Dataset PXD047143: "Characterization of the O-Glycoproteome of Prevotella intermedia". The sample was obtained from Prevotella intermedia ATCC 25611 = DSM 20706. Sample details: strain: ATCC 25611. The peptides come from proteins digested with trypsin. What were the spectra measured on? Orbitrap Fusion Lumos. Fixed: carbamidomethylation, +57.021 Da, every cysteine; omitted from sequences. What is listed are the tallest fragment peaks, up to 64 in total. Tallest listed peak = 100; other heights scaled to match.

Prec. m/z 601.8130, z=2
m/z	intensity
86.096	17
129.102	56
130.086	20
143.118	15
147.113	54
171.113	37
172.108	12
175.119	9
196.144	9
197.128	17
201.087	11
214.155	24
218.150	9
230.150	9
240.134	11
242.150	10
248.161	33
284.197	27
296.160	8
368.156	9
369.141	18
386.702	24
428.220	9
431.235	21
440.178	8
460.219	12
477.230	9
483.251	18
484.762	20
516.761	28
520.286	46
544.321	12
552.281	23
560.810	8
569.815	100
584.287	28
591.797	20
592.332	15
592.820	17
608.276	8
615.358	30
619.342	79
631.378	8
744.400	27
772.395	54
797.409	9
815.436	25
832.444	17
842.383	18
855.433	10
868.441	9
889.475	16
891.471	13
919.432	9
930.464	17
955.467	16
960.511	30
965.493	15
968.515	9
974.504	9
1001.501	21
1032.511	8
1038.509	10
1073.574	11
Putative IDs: {"VALM(+15.99)H(+15.99)SGNLTK": "90%"}
Mods: oxidation on M4 and oxidation on H5
Elemental formula: C50H87N15O17S
Theoretical neutral mass: 1201.6125 Da
Cleavages seen: 8 of 10
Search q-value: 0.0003
What each peak is: 86.096 = imm L/I | 129.102 = y1-H2O | 130.086 = y1-NH3 | 143.118 = a2 | 147.113 = y1 | 171.113 = b2 | 230.150 = y2-H2O | 248.161 = y2 | 284.197 = b3 | 386.702 = y7++ | 428.220 = y8-CH4SO++ | 431.235 = b4 | 460.219 = y8++ | 484.762 = y9-CH4SO++ | 516.761 = y9++ | 520.286 = b5-CH4SO | 552.281 = y10++ | 569.815 = precursor-CH4SO++ | 584.287 = b5 | 619.342 = y6 | 772.395 = y7 | 842.383 = b8 | 855.433 = y8-CH4SO | 891.471 = b9-CH4SO | 919.432 = y8 | 955.467 = b9 | 968.515 = y9-CH4SO | 1032.511 = y9 | 1038.509 = b10-H2O